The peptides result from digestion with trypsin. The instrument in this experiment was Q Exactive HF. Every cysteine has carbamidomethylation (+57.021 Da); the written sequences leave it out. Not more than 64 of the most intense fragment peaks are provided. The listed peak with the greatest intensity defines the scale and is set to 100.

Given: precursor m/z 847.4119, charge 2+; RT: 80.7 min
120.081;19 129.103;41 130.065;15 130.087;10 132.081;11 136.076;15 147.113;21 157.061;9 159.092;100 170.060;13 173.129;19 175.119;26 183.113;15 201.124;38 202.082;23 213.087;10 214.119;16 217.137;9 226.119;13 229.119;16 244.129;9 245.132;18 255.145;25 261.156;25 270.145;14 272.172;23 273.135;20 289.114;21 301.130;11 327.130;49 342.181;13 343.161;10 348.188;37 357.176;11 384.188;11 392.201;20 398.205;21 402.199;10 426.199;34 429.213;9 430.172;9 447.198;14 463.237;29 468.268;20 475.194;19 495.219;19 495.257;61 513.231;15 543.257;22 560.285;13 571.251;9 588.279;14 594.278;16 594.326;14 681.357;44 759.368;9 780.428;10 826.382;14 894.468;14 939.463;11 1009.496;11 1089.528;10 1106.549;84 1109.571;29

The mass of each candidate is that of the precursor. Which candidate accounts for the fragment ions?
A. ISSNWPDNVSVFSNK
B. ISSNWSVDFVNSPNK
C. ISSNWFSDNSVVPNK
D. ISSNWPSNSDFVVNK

Candidate A.

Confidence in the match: very strong
Annotation: {"imm F": 120.081, "y1-H2O": 129.103, "y1-NH3": 130.087, "y1": 147.113, "imm W": 159.092, "a2": 173.129, "b2-H2O": 183.113, "b2": 201.124, "int(SN)": 202.082, "int(PD)": 213.087, "int(NV)": 214.119, "y2-NH3": 244.129, "y2": 261.156, "b3-H2O": 270.145, "int(NW-CO)": 273.135, "int(SSN)": 289.114, "int(NW)": 301.130, "int(PDN)": 327.130, "y3": 348.188, "b4-H2O": 384.188, "b4": 402.199, "int(PDNV)": 426.199, "int(SSNW)": 475.194, "y4": 495.257, "int(PDNVS)": 513.231, "a5": 560.285, "b5-NH3": 571.251, "b5": 588.279, "y5": 594.326, "y6": 681.357, "y7": 780.428, "y8": 894.468, "y9": 1009.496, "y10-NH3": 1089.528, "y10": 1106.549}